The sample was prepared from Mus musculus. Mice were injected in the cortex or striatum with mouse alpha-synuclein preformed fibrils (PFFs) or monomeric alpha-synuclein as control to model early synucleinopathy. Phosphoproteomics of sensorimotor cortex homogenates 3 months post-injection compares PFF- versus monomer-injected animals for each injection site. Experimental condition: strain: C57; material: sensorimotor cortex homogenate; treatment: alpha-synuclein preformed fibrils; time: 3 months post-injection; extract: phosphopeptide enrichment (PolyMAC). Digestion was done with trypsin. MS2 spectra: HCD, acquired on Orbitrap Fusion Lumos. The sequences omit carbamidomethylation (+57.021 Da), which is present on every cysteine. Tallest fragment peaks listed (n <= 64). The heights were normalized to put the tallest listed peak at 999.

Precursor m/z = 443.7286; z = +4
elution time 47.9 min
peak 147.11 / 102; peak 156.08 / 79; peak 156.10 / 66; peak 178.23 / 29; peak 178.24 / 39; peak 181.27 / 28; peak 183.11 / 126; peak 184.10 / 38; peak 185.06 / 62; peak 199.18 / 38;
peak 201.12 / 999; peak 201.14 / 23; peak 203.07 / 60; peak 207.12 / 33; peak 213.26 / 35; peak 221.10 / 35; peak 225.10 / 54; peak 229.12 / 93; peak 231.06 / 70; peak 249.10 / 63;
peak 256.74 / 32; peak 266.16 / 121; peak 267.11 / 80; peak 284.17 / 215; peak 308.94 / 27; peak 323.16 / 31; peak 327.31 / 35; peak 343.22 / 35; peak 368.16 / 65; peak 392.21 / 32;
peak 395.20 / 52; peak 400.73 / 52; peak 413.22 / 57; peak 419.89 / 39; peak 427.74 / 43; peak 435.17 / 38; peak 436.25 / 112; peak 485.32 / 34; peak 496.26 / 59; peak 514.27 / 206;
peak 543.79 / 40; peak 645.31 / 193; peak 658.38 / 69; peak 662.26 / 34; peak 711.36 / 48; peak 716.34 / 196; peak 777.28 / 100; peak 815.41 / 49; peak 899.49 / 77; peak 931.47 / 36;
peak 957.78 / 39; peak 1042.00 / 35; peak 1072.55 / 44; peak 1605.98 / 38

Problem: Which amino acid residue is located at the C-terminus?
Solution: That is lysine (K).

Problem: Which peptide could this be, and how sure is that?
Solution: DLDDLKKEVAMTEHK
How sure: 99%

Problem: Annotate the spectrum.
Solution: 147.11 [y1] | 201.12 [a2] | 203.07 [int(DD-CO)] | 229.12 [b2] | 231.06 [int(DD)] | 249.10 [int(EH-H2O)] | 266.16 [y2-H2O] | 267.11 [int(EH)] | 284.17 [y2] | 323.16 [y5++] | 368.16 [int(TEH)] | 395.20 [y3-H2O] | 413.22 [y3] | 496.26 [y4-H2O] | 514.27 [y4] | 645.31 [y5] | 716.34 [y6] | 815.41 [y7] | 1072.55 [y9]